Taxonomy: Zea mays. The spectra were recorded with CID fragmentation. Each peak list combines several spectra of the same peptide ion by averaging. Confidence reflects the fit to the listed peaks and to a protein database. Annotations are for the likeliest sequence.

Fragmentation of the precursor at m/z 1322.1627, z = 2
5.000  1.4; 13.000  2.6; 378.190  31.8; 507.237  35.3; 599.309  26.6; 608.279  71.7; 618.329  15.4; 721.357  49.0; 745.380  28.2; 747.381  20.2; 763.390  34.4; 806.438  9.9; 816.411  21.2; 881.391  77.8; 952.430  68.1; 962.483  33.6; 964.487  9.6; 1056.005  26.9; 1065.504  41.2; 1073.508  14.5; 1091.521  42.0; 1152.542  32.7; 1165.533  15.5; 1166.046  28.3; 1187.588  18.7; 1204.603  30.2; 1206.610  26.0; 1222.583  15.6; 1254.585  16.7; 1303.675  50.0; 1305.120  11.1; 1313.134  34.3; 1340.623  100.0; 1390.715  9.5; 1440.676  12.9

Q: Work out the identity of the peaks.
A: y4 378.190; y5 507.237; y6 608.279; y7 721.357; y8 881.391; y9 952.430; y10 1065.504; y11 1152.542; y13 1340.623; y22(2+) 1165.533; b7 763.390; b9 962.483; b10 1091.521; b11 1204.603; b12 1303.675; b13 1390.715; b7-H2O 745.380; b8-H2O 816.411; b10-H2O 1073.508; b11-NH3 1187.588; prec-H2O(2+) 1313.134; y22(2+) iso1 1166.046

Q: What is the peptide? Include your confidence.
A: LSIGYTQAQELVSTSLAC(+57.02)LTESGSK
Conf.: firm, 99%
Alternatives: none close

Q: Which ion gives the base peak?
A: Ion y13 is the peak at m/z 1340.623: the last 13 residues (STSLACLTESGSK), charge 1+.

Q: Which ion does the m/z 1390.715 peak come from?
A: The signal at m/z 1390.715 is annotated b13: the first 13 residues (LSIGYTQAQELVS), charge 1+.

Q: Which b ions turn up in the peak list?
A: b7, b9, b10, b11, b12 and b13.